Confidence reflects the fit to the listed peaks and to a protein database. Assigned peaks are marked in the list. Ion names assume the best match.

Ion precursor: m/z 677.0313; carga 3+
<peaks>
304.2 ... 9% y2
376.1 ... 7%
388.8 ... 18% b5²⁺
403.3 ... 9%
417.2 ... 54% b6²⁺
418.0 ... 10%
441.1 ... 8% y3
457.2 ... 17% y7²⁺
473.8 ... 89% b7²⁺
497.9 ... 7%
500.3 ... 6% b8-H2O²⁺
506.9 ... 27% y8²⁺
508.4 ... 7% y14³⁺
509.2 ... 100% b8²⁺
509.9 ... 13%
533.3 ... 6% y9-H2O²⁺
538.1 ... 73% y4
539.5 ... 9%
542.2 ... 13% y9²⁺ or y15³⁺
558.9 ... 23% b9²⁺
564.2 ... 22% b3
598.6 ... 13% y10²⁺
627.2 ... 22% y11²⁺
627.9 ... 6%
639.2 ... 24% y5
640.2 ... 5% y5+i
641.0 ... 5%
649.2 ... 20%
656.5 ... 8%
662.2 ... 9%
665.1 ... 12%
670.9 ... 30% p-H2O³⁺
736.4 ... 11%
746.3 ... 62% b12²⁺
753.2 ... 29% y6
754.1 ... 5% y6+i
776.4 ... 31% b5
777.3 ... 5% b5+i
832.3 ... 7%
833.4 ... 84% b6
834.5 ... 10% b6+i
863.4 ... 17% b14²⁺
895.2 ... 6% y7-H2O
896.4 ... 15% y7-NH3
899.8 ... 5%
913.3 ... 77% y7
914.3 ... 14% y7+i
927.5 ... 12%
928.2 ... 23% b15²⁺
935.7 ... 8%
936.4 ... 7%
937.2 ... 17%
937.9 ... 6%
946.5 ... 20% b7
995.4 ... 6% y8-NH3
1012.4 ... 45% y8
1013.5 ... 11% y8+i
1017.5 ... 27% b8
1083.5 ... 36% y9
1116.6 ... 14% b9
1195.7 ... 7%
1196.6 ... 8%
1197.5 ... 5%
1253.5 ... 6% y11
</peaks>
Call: [TMTpro]-TTGLVGLAVC[Carbamidomethyl]NTPHER, 99%
Chemical formula: C80[13C]7H146N24[15N]2O27S; Precursor mass error: -1.3 ppm; Cleavages seen: 13 of 15; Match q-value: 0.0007; Measured neutral mass: 2028.072 Da; Residues whose order the peaks leave open: T1-T2, L4-V5

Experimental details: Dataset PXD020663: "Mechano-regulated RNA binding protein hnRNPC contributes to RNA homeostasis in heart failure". Sample source (organism): Homo sapiens. The study asks how extracellular matrix remodelling in heart failure changes the RNA-binding protein hnRNPC, its localisation to the sarcomeric Z-disk, and alternative splicing. The proteomics part uses hnRNPC immunoprecipitation and TMT-labelled quantitative proteomics. The digesting enzyme was trypsin. Spectra were recorded on Orbitrap Fusion Lumos using CID fragmentation. Expect fragment mass errors of up to 0.5 m/z.